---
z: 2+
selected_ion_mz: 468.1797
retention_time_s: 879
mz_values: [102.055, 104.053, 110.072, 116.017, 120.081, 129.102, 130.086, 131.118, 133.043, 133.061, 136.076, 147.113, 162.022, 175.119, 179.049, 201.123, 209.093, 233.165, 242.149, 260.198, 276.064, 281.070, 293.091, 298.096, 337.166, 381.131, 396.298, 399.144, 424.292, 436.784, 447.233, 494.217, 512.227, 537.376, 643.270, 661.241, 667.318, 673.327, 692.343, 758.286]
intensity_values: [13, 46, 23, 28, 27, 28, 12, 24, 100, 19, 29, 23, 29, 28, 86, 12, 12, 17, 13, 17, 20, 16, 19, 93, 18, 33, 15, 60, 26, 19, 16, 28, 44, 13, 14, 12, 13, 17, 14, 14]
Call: C[+57.0215]HTIMNC[+57.0215]
Confidence in the match: high
Lower-ranked matches: none close
PTMs: carbamidomethylation on C1 and carbamidomethylation on C7 | Precursor error: -1.2 ppm | Share of listed intensity explained: 52% | Species: Homo sapiens | Measured neutral mass: 934.345 Da | Specificity: one end was not made by the enzyme | Order not fixed by the main ion series: C1-H2
Assignments:
104.053	M immonium
110.072	H immonium
133.043	a(1)
179.049	y(1)
276.064	y(2)-NH3
293.091	y(2)
298.096	b(2)
381.131	b(3)-H2O
399.144	b(3)
494.217	b(4)-H2O
512.227	b(4)
643.270	b(5)

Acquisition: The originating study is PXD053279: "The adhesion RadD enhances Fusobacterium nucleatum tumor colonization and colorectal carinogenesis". The sample originates from Homo sapiens. The sample: strain: HCT116 (prey membrane proteins); material: streptavidin pull-down eluate; genotype: wild type F. nucleatum bait; treatment: bait: biotinylated F. nucleatum membrane proteins. The peptides result from digestion with trypsin. Data were collected with HCD fragmentation on Q Exactive HF.